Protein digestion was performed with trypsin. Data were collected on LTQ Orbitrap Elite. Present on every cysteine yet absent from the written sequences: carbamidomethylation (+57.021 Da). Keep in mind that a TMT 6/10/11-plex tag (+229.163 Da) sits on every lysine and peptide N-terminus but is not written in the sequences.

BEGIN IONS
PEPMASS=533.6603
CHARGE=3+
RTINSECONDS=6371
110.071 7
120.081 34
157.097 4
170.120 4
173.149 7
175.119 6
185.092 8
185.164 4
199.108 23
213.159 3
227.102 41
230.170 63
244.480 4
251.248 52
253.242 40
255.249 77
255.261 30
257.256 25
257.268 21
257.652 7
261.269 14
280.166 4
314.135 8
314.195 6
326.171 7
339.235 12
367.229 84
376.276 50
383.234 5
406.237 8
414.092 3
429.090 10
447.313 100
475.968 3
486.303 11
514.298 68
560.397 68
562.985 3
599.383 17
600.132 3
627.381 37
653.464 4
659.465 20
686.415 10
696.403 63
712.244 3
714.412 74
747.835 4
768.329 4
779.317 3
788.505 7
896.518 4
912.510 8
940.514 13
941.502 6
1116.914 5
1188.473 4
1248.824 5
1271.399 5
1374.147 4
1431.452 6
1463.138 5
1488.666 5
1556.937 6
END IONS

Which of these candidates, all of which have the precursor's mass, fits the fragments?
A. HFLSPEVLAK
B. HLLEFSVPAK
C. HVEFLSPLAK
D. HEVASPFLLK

(A)
Matched b and y ions stand at 13 for A, 3 for B, 4 for C and 2 for D.

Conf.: 0.99
What each peak is: 447.313 (y2) | 367.229 (b1) | 714.412 (b4) | 514.298 (b2) | 560.397 (y3) | 696.403 (b4-H2O) | 230.170 (cleaved tag) | 376.276 (y1) | 227.102 (int. PE) | 627.381 (b3) | 120.081 (imm F) | 199.108 (int. PE-CO) | 659.465 (y4) | 599.383 (a3) | 940.514 (b6) | 339.235 (a1) | 486.303 (a2) | 686.415 (a4) | 406.237 (b5++) | 912.510 (a6) | 314.135 (int. SPE) | 185.092 (int. SP) | 326.171 (int. PEV) | 788.505 (y5) | 110.071 (imm H) | 257.652 (b2++) | 314.195 (b3++) | 185.164 (int. VL-CO) | 157.097 (int. SP-CO) | 213.159 (int. VL)